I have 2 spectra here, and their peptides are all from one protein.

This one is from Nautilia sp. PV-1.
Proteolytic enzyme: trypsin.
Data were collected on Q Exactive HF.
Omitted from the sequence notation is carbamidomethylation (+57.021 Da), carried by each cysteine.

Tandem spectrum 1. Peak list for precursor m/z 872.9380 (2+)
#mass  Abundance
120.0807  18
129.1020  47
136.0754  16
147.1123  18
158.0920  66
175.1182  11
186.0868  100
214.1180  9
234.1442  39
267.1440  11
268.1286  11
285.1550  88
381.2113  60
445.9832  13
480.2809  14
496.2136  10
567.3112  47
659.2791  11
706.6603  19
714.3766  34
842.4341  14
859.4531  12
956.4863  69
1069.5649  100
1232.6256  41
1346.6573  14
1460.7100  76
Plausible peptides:
1. NAVNNYLNQFSVFSK - 0.99
Peaks accounted for: 147.1123 [y1] | 234.1442 [y2] | 381.2113 [y3] | 480.2809 [y4] | 567.3112 [y5] | 714.3766 [y6] | 842.4341 [y7] | 956.4863 [y8] | 1069.5649 [y9] | 1232.6256 [y10] | 1346.6573 [y11] | 1460.7100 [y12] | 186.0868 [b2] | 285.1550 [b3] | 129.1020 [y1-H2O] | 267.1440 [b3-H2O] | 268.1286 [b3-NH3] | 496.2136 [b5-NH3] | 659.2791 [b6-NH3] | 158.0920 [a2] | 214.1180 [VN internal] | 120.0807 [imm(F)] | 136.0754 [imm(Y)]

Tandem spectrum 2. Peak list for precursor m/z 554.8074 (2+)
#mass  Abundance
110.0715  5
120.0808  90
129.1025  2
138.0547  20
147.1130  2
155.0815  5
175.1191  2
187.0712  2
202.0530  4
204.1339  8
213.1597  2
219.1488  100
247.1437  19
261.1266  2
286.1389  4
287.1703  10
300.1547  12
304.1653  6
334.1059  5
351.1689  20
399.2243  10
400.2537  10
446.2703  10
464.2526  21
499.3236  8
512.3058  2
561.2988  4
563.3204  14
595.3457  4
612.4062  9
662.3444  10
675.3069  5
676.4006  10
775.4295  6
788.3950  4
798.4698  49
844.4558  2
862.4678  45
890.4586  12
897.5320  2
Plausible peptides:
1. FVGELVLM[Oxidation]GK - 0.99
Peaks accounted for: 147.1130 [y1] | 204.1339 [y2] | 351.1689 [y3] | 464.2526 [y4] | 563.3204 [y5] | 676.4006 [y6] | 862.4678 [y8] | 247.1437 [b2] | 304.1653 [b3] | 129.1025 [y1-H2O] | 287.1703 [y3-CH4SO] | 400.2537 [y4-CH4SO] | 499.3236 [y5-CH4SO] | 612.4062 [y6-CH4SO] | 798.4698 [y8-CH4SO] | 844.4558 [y8-H2O] | 897.5320 [y9-CH4SO] | 219.1488 [a2] | 187.0712 [GE internal] | 213.1597 [LV internal] | 261.1266 [LM[Oxidation] internal] | 286.1389 [VGE internal] | 300.1547 [GEL internal] | 399.2243 [VGEL internal] | 120.0808 [imm(F)]

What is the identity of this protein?
DNA-directed RNA polymerase subunit alpha (rpoA, B9L6T7, Nautilia profundicola).

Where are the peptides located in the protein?
NAVNNYLNQFSVFSK (212-226), FVGELVLMGK (271-280).

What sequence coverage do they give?
8% coverage, from 25 of 330 residues.